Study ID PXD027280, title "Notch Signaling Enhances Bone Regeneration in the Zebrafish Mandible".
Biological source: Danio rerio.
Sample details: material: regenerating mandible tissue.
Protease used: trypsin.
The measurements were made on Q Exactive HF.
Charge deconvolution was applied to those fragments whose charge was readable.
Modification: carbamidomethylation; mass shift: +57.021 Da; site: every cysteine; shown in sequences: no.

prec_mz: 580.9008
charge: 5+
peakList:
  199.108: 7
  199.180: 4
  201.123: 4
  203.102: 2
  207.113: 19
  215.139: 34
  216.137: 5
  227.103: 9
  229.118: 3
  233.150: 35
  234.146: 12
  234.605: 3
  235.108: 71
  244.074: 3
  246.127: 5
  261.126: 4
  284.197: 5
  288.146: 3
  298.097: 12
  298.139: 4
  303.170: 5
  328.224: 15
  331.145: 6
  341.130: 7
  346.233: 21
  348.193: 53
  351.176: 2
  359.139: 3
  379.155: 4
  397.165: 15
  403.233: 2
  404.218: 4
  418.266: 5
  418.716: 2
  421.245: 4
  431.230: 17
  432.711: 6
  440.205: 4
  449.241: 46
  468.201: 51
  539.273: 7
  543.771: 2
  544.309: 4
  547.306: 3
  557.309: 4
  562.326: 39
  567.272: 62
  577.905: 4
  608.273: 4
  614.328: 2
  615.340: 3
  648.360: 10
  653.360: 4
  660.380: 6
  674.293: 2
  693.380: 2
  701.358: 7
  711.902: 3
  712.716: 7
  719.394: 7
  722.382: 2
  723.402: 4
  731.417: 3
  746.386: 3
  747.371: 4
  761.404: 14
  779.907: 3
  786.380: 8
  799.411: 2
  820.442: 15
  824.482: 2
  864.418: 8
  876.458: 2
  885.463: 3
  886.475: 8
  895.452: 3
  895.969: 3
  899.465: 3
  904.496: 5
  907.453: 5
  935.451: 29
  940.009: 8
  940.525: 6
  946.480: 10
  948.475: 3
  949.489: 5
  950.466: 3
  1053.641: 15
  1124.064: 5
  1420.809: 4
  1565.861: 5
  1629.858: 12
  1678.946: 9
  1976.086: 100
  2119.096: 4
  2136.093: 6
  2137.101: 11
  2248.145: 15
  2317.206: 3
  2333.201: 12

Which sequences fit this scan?
HCVAVPTCPAELLRPIHETATEAISK, 99%

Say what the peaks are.
y4-NH3++: 201.123
y2-H2O: 216.137
y2: 234.146
b4++: 234.605
b2: 298.097
int(PAE): 298.139
int(CVA): 331.145
int(PTC-H2O): 341.130
int(PTC): 359.139
b3-H2O: 379.155
b3: 397.165
y4: 418.266
a4: 440.205
b4: 468.201
a5: 539.273
y10++: 543.771
y5: 547.306
b5: 567.272
y6: 648.360
y19+++: 712.716
y7: 719.394
y20+++: 746.386
b7-H2O: 747.371
y8: 820.442
b16-NH3++: 899.465
y16++: 904.496
y17++: 940.009
y9: 949.489
y14: 1565.861
y15: 1678.946
y18: 1976.086
y19-NH3: 2119.096
y19: 2136.093
y19 isotope: 2137.101
y21-NH3: 2317.206

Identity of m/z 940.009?
mz=940.009; ion=y17++; description=the last 17 residues (AELLRPIHETATEAISK), charge 2+

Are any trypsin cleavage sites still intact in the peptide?
No.

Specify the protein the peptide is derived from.
Vitellogenin 6 precursor (vtg6, A0A8M1NG90), residues 457 to 482.

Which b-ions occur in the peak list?
b2, b3, b4 and b5.